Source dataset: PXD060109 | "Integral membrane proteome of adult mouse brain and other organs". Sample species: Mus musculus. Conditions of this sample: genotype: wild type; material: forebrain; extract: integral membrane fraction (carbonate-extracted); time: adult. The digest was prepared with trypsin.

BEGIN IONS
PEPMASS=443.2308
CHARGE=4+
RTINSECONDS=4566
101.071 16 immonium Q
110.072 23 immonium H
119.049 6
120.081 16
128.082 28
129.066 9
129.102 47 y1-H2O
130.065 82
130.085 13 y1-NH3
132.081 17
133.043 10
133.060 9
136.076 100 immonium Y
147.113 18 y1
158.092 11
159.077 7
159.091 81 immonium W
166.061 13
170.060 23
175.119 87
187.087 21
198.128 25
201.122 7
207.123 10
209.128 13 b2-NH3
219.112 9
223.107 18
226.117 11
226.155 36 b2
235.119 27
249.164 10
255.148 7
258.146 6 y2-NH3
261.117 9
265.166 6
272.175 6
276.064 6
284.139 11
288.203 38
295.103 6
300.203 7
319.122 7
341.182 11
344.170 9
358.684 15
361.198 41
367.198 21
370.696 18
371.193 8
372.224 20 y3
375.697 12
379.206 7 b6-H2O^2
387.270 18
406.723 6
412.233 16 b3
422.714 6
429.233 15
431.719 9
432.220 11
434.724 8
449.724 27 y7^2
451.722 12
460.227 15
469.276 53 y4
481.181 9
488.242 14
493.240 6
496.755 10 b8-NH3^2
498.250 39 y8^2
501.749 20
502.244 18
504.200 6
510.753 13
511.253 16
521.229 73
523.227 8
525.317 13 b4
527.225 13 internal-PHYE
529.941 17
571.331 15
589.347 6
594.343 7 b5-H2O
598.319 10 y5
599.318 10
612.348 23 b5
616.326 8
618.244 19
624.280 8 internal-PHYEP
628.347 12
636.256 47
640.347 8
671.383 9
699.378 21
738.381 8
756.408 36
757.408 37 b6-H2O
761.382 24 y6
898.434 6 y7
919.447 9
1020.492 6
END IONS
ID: KPWLSYPHYEPPQK
Probability: 0.99
Chemical formula: C86H120N20O21; Calculated monoisotopic mass: 1768.8937 Da; Precursor mass error: +0.2 ppm; Intensity explained: 36%; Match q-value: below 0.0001; From protein: Prenylcysteine oxidase 1 (Pcyox1, Q9CQF9); Measured neutral mass: 1768.894 Da